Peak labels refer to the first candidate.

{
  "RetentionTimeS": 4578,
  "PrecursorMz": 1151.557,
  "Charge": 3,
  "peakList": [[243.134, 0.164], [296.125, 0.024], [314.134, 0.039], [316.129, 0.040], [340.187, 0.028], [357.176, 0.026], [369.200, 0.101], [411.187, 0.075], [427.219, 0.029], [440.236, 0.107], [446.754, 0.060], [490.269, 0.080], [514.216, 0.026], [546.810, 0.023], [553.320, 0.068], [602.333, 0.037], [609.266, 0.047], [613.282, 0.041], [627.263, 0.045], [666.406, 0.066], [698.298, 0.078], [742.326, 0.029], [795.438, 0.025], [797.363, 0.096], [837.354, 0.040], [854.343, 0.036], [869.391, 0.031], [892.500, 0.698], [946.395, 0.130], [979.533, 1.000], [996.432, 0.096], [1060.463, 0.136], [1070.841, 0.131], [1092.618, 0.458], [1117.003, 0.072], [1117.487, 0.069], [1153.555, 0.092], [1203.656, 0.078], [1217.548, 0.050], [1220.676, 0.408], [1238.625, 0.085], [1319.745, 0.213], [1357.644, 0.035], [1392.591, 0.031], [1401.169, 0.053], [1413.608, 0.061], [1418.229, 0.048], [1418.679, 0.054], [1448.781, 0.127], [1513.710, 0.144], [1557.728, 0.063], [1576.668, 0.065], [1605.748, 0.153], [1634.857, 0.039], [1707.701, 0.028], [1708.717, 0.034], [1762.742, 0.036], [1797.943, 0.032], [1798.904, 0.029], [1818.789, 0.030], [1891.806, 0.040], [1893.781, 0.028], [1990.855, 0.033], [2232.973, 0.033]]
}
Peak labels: 369.20: y3 +HGR, 440.24: y4 +A, 553.32: y5 +L, 666.41: y6 +L, 892.50: y8 +PE, 446.75: y8^2, 979.53: y9 +S, 490.27: y9^2, 1092.62: y10 +I, 546.81: y10^2, 1220.68: y11 +Q, 1319.75: y12 +V, 1448.78: y13 +E, 1634.86: y14 +W, 1797.94: y15 +Y, 1513.71: y26^2, 1070.84: y28^3 +PS, 243.13: b2 +LE, 340.19: b3 +P, 427.22: b4 +S, 869.39: b8, 1818.79: b16, 2232.97: b19 +WEV, 1117.00: b19^2, 1203.66: y11-NH3, 602.33: y11-NH3^2, 296.13: int(EPS-H2O), 314.13: int(EPS), 316.13: int(WE), 357.18: int(EVQ), 411.19: int(EPSP), 514.22: int(PESEA), 613.28: int(PESEAV), 627.26: int(PSPESE)
Top candidate: LEPSPESEAVEKDEDYWEVQISPELLAHGR
Confidence: very strong
Calculated mass: 3451.6420 Da
Share of listed intensity explained: 72%
Bond coverage: 16 of 29
Order taken from the database: L1-E2, P5-E8, A9-D15, P23-E24, H28-R30

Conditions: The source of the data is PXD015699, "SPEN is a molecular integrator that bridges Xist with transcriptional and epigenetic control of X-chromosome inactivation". Material from Mus musculus was analysed. Experimental condition: material: nuclear extract; extract: GFP-trap immunoprecipitate. The sample was digested using trypsin. Acquisition details: instrument Q Exactive HF-X, fragmentation HCD.